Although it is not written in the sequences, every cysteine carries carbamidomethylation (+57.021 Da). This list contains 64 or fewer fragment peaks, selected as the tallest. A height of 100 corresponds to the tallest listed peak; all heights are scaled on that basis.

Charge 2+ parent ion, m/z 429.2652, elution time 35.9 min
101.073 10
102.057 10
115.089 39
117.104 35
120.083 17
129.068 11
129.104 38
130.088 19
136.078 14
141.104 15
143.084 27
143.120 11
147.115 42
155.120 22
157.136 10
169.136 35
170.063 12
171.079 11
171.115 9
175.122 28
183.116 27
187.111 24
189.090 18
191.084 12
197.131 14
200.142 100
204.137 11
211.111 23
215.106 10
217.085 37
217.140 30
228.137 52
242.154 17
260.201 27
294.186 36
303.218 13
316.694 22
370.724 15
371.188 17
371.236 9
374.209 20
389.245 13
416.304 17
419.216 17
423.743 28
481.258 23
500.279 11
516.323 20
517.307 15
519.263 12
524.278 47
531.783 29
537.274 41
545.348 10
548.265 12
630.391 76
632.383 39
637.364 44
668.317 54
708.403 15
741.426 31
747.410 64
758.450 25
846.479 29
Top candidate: VQIQELK (0.99)
Modifications: none
Formula: C38H68N10O12
Theoretical neutral mass: 856.5018 Da
Explained intensity: 32%
Bonds covered: 6 of 6
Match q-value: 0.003
Observed mass: 856.516 Da
Order taken from the database: none
Peak annotations: 101.073 = Imm-Q; 102.057 = Imm-E; 129.104 = y1-H2O; 130.088 = y1-NH3; 147.115 = y1; 200.142 = a2; 211.111 = b2-NH3; 228.137 = b2; 260.201 = y2; 370.724 = y6-H2O++; 371.236 = y3-H2O; 389.245 = y3; 500.279 = y4-NH3; 517.307 = y4; 630.391 = y5; 741.426 = y6-NH3; 758.450 = y6

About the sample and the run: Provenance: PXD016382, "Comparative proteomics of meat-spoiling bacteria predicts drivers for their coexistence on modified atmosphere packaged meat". Experimental condition: material: bacterial cells; medium: meat simulation medium; time: exponential growth phase. The enzyme used for digestion was trypsin. How were the spectra acquired? On Q Exactive HF-X, using HCD.